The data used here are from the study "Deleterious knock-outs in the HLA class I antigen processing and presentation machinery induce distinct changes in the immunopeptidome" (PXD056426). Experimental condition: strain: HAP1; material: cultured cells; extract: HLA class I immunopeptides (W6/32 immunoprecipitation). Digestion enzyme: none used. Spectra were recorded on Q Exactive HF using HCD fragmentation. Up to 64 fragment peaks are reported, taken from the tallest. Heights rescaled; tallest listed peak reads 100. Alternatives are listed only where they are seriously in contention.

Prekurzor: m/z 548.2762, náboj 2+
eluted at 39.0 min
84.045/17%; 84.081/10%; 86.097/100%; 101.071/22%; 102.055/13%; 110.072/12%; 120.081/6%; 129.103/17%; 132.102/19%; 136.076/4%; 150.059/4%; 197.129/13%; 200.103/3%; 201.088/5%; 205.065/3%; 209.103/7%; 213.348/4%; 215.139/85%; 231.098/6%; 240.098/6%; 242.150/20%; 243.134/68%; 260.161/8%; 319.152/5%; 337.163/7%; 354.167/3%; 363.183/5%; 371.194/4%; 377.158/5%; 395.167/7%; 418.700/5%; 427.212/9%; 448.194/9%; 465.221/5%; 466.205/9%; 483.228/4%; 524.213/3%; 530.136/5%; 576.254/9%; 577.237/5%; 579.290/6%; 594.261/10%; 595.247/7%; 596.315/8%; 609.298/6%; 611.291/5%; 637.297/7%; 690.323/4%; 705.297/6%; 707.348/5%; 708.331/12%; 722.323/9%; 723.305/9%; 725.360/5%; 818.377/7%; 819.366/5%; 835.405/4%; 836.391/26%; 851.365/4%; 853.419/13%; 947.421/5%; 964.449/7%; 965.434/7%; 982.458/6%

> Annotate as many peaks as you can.
| m/z | ion |
|---|---|
| 84.045 | immonium E-H2O |
| 86.097 | immonium L/I |
| 101.071 | immonium Q |
| 102.055 | immonium E |
| 110.072 | immonium H |
| 132.102 | y1 |
| 200.103 | int(AQ) |
| 209.103 | int(HA) |
| 215.139 | a2 |
| 242.150 | y2-H2O |
| 243.134 | b2 |
| 260.161 | y2 |
| 319.152 | b5^2 |
| 337.163 | int(QHA) |
| 354.167 | b3-H2O |
| 371.194 | y3-NH3 |
| 377.158 | int(EQH-H2O) |
| 395.167 | int(EQH) |
| 418.700 | b7^2 |
| 427.212 | y7^2 |
| 465.221 | int(QHAQ) |
| 466.205 | int(EQHA) |
| 524.213 | int(EEQH) |
| 579.290 | y5-NH3 |
| 596.315 | y5 |
| 609.298 | a5 |
| 637.297 | b5 |
| 690.323 | b6-H2O |
| 707.348 | y6-NH3 |
| 708.331 | b6 |
| 818.377 | b7-H2O |
| 819.366 | b7-NH3 |
| 835.405 | y7-H2O |
| 836.391 | b7 |
| 853.419 | y7 |
| 947.421 | b8-NH3 |
| 964.449 | b8 |
| 965.434 | y8-NH3 |
| 982.458 | y8 |

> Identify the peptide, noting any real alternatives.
{"LEEQHAQQL": "very high"}

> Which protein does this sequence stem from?
Centriolar coiled-coil protein of 110 kDa (CCP110, O43303), residues 659 to 667.

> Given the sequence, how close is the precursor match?
Calc. m/z 548.2751, error +2.0 ppm.

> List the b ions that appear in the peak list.
b2, b5, b6, b7 and b8.

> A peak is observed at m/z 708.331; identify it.
The m/z 708.331 peak is b6, meaning the first 6 residues (LEEQHA), charge 1+.